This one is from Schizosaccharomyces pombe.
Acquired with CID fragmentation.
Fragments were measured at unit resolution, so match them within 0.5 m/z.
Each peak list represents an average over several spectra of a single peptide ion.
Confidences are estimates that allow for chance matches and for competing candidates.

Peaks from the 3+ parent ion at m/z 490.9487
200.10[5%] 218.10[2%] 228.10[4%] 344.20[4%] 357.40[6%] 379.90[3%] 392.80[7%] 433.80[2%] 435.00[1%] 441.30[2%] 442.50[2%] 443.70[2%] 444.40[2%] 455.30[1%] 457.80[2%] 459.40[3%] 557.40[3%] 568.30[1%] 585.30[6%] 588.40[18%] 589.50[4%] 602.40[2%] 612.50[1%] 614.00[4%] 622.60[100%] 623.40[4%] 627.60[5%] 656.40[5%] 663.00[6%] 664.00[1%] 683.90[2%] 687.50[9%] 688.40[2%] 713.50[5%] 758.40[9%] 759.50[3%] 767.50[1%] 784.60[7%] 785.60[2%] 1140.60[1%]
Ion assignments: b_2 = 228.10, y_6^2 = 344.20, b_6^2 = 357.40, y_7^2 = 379.90, b_7^2 = 392.80, y_4 = 459.40, a_5 = 557.40, b_5 = 585.30, y_5 = 588.40, y_5 13C = 589.50, y_11^2 = 622.60, b_11^2 = 627.60, b_12^2 = 663.00, y_6 = 687.50, y_6 13C = 688.40, b_6 = 713.50, y_7 = 758.40, y_7 13C = 759.50, b_7 = 784.60, b_7 13C = 785.60, b_10 = 1140.60
Peptide: NLPFLQAVEQLAK, 99%
Monoisotopic mass: 1469.8242 Da
Intensity explained: 82%
Source protein: Pyridoxal reductase (plr1, O14295)
Protein positions: 244-256
Residues whose order the peaks leave open: N1-L2, P3-L5